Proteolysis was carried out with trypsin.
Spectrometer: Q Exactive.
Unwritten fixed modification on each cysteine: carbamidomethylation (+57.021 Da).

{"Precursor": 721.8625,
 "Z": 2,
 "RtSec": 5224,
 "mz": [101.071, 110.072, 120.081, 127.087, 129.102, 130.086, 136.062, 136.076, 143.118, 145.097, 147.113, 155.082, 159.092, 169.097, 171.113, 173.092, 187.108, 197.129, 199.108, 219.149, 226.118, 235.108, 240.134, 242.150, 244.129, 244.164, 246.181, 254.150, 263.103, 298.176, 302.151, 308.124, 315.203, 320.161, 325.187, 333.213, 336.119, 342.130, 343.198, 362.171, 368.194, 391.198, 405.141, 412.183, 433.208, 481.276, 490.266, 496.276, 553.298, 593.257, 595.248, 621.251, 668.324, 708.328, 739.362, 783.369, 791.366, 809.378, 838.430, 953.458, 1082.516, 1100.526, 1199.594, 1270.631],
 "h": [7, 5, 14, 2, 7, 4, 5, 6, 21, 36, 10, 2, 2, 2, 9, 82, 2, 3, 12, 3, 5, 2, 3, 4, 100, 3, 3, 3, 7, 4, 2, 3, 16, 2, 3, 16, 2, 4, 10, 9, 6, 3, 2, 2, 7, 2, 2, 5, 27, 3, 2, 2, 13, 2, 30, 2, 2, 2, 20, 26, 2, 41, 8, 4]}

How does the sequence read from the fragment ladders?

Charge 2+ and m/z 721.8625 put the neutral mass of the precursor at 1441.710 Da.

y ions, from the C-terminus, starting at water plus a proton (19.018):
y1 147.113: +128.095 = K
y2 246.181: +99.068 = V
y3 333.213: +87.032 = S
y4 496.276: +163.063 = Y
y5 553.298: +57.022 = G
y6 668.324: +115.026 = D
y7 739.362: +71.038 = A
y8 838.430: +99.068 = V
y9 953.458: +115.028 = D
y10 1100.526: +147.068 = F
y11 1199.594: +99.068 = V
y12 1270.631: +71.037 = A
The whole peptide (MH+) lies 172.09 above the last y ion, matching a gap consistent with A + T

The b ladder begins at 1.007 (a proton) and is read from the N-terminus:
b2 173.092: +172.085 = a gap consistent with A + T
b3 244.129: +71.037 = A
b4 343.198: +99.069 = V
b5 490.266: +147.068 = F

Combined: [172.085 Da]AVFDVADGYSVK. These steps give only the mass of each gap.

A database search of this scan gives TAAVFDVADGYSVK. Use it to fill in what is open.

TA weighs 172.085, for the gap of 172.085.
Calculated mass 1441.709 Da; observed 1441.710 Da.

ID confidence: 99%
Interpreted peaks: 244.129 [b3]; 173.092 [b2]; 1100.526 [y10]; 145.097 [a2]; 739.362 [y7]; 553.298 [y5]; 953.458 [y9]; 143.118 [int AV-CO]; 838.430 [y8]; 315.203 [y3-H2O]; 333.213 [y3]; 120.081 [imm. F]; 668.324 [y6]; 343.198 [b4]; 147.113 [y1]; 171.113 [int AV]; 362.171 [int VFD]; 1199.594 [y11]; 129.102 [y1-H2O]; 433.208 [int AVFD]; 263.103 [int FD]; 136.076 [imm. Y]; 226.118 [b3-H2O]; 496.276 [y4]; 1270.631 [y12]; 242.150 [int AAV]; 130.086 [y1-NH3]; 325.187 [b4-H2O]; 246.181 [y2]; 308.124 [int GYS]; 235.108 [int FD-CO]; 169.097 [int SV-H2O]; 187.108 [int SV]; 336.119 [int DGY]; 490.266 [b5]; 1082.516 [y10-H2O]; 155.082 [b2-H2O]